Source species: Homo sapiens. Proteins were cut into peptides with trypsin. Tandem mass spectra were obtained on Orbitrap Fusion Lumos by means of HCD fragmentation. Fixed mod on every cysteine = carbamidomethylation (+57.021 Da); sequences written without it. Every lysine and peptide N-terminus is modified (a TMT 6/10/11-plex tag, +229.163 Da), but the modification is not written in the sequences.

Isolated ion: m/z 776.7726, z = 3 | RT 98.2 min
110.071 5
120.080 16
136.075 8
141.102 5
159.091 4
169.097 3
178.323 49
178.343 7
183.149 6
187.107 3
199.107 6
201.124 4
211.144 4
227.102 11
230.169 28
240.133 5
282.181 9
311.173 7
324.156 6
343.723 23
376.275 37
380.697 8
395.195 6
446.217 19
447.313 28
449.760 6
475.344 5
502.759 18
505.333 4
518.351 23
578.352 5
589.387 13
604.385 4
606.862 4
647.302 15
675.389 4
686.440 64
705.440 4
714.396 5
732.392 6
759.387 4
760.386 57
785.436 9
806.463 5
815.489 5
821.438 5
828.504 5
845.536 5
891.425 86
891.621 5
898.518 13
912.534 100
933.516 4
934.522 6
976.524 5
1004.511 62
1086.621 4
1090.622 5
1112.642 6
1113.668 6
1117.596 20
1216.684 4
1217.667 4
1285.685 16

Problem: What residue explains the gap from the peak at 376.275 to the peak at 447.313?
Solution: The spacing of 71.038 matches alanine (A), whose residue mass is 71.037.

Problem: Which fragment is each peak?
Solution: 376.275 -> y_1 | 447.313 -> y_2 | 518.351 -> y_3 | 589.387 -> y_4 | 686.440 -> y_5 | 343.723 -> y_5^2+ | 815.489 -> y_6 | 912.534 -> y_7 | 1112.642 -> y_9 | 647.302 -> b_4 | 760.386 -> b_5 | 891.425 -> b_6 | 1004.511 -> b_7 | 1117.596 -> b_8 | 1285.685 -> b_10-H2O | 732.392 -> a_5 | 141.102 -> int PA-CO | 169.097 -> int PA | 183.149 -> int LP-CO | 187.107 -> int VS | 199.107 -> int PE-CO | 201.124 -> int SL | 211.144 -> int LP | 227.102 -> int PE | 240.133 -> int PAA | 311.173 -> int PAAA | 324.156 -> int PEP | 395.195 -> int PEPA | 230.169 -> tag ion

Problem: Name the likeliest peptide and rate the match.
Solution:
1. ACEGLMLLVSLPEPAAAK, probability 99%